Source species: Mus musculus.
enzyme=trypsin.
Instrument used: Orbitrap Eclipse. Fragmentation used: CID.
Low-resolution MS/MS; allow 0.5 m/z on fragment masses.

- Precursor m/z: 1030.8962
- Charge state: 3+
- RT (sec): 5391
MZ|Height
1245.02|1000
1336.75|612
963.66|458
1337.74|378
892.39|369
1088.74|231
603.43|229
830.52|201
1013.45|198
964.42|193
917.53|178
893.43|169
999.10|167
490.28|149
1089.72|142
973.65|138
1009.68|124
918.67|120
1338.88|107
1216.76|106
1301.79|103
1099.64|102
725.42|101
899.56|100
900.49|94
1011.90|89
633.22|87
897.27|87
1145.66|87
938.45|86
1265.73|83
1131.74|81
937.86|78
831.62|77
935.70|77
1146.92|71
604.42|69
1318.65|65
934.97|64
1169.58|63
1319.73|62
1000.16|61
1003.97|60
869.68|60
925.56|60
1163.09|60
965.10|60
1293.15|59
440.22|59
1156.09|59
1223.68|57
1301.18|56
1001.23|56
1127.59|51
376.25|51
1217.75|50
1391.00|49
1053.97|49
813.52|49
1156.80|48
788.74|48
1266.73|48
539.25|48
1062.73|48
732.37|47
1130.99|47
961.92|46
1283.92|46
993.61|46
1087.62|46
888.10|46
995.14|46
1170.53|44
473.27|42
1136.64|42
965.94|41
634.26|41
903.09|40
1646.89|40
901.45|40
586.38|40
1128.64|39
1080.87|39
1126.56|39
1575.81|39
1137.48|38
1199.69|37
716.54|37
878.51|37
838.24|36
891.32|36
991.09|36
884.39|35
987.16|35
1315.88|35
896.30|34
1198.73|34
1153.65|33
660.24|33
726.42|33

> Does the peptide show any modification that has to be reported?
Yes, list a TMT 6/10/11-plex tag on the N-terminus and a TMT 6/10/11-plex tag on K25.

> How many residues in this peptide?
25 residues in total.

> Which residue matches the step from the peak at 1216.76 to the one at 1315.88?
Between the peaks lies a gap of 99.12, matching valine (V), for which the residue mass is 99.07.

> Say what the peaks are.
y1 376.25 | y2-NH3 473.27 | y2 490.28 | y3-NH3 586.38 | y3 603.43 | y3 iso1 604.42 | y4 716.54 | y5-NH3 813.52 | y5 830.52 | y5 iso1 831.62 | b6 892.39 | b6 iso1 893.43 | y6-H2O 899.56 | y6 917.53 | y6 iso1 918.67 | b16++ 938.45 | b17++ 973.65 | b19++ 1087.62 | b8 1136.64 | y8 1145.66 | y9-NH3 1199.69 | y9 1216.76 | y9 iso1 1217.75 | b9 1223.68 | b22++ 1245.02 | b23++ 1301.18 | y10 1315.88 | b10-H2O 1318.65 | b10-H2O iso1 1319.73 | b10 1336.75 | b10 iso1 1337.74 | b13 1575.81 | b14 1646.89

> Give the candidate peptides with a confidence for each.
{"[TMT6plex]-YAVDDVPFSIPAAAEVADLSNIINK[TMT6plex]": "confident"}

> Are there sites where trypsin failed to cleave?
None.

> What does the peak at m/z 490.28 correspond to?
You are looking at y2 at m/z 490.28, which corresponds to the last 2 residues (NK), charge 1+.

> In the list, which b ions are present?
b6, b8, b9, b10, b13, b14, b16, b17, b19, b22 and b23.